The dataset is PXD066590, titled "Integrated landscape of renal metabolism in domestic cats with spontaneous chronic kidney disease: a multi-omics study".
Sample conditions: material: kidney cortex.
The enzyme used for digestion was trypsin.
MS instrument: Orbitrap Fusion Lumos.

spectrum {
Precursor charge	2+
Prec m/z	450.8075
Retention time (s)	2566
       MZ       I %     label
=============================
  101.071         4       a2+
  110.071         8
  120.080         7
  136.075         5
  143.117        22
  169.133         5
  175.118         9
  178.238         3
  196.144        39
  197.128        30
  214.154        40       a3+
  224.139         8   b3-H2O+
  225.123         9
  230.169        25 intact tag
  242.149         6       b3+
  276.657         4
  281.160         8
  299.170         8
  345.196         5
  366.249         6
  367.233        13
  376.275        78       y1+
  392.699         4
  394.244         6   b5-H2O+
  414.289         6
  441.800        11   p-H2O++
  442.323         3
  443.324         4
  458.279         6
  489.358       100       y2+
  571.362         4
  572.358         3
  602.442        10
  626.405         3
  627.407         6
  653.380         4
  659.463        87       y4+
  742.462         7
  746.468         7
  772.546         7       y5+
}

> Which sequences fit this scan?
AGLAVLK[+229.1629], probable

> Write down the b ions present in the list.
b3.

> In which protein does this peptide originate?
Cyclin-A2 (CCNA2, A0ABI7XTQ6), residues 48 to 54.

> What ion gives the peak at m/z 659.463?
The peak at m/z 659.463 is y4+: the last 4 residues (AVLK), charge 1+.

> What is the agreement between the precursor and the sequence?
Theoretical m/z 450.8076; mass error -0.3 ppm.